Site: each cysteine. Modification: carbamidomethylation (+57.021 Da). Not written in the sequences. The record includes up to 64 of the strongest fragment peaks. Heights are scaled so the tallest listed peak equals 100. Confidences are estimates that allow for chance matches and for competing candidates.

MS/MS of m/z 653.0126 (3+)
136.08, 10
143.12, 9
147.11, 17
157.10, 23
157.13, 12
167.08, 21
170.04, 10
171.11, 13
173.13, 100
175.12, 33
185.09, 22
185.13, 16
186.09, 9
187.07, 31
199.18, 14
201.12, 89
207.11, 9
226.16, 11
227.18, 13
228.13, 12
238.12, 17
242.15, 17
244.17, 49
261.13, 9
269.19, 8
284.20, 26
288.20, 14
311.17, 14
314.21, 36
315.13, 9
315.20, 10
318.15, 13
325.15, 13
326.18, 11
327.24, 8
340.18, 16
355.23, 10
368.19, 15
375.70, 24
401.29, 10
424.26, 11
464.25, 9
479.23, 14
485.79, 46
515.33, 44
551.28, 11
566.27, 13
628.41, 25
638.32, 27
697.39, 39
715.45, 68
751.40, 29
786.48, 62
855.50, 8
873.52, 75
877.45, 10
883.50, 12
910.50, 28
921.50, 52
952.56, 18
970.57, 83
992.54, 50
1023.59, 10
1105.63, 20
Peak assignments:
mz,ion
175.12,y1
288.20,y2
401.29,y3
515.33,y4
628.41,y5
715.45,y6
786.48,y7
873.52,y8
970.57,y9
485.79,y9++
855.50,y8-H2O
952.56,y9-H2O
186.09,GAG internal
242.15,IGA internal
315.13,GAGE internal
318.15,GLM[Oxidation] internal
Proposed peptides:
- GANGLM[Oxidation]IGAGEPSASINLIR | 0.90
Molecular formula: C82H141N25O28S; Share of listed intensity explained: 34%; Cleavages seen: 9 of 19; Protein match: TonB-dependent iron-siderophore receptor (VSAL_I0137, B6EP95); Location: 157-176; Organism: Aliivibrio salmonicida; Measured neutral mass: 1956.016 Da; Residues the ladder does not order: G1-E11

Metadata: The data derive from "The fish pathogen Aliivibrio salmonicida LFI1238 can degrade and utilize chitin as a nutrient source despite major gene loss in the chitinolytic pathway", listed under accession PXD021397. Derived from Aliivibrio salmonicida LFI1238. The study tests whether the fish pathogen Aliivibrio salmonicida LFI1238 can degrade and use chitin despite gene decay in its chitinolytic pathway. Proteomics was done on cultures grown on beta-chitin as the sole carbon source, split into supernatant, cell pellet and substrate-bound fractions, to detect the chitinase and lytic polysaccharide monooxygenases. The sample: strain: LFI1238; medium: minimal medium with 1% beta-chitin as sole carbon source; time: mid-exponential phase. The proteins were cleaved with trypsin. How were the spectra acquired? On Q Exactive, using HCD.